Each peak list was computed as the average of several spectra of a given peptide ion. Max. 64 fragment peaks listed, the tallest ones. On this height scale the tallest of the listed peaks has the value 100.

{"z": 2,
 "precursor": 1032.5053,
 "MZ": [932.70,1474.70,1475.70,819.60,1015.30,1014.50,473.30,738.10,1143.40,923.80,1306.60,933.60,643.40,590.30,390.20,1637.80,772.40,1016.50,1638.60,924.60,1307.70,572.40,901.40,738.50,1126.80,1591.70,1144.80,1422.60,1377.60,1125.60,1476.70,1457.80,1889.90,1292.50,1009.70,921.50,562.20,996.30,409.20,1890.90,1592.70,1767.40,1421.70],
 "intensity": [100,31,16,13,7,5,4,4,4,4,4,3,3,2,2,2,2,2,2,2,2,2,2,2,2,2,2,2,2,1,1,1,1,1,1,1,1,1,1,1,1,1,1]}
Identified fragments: {"473.30": "y4", "643.40": "y6", "772.40": "y7", "901.40": "y8", "1143.40": "y10", "1306.60": "y11", "1474.70": "y13", "738.10": "y13²⁺", "1637.80": "y14", "819.60": "y14²⁺", "932.70": "y16²⁺", "590.30": "b5", "1591.70": "b14", "1889.90": "b17", "409.20": "b4-H2O", "1307.70": "y11 iso1", "1475.70": "y13 iso1", "1592.70": "b14 iso1", "1890.90": "b17 iso1"}
Candidate peptides:
  SLPEYPAYQNEEGINALR (near certain)
Modified residues: none; Chemical formula: C91H138N24O31; Theoretical neutral mass: 2062.9960 Da; Intensity explained: 80%; Bonds covered: 10 of 17; Order taken from the database: S1-L2, P3-E4, P6-A7, Q9-N10, G13-I14, N15-L17

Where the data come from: The sample was prepared from Schizosaccharomyces pombe. Fragmented using CID. Expect fragment mass errors of up to 0.5 m/z.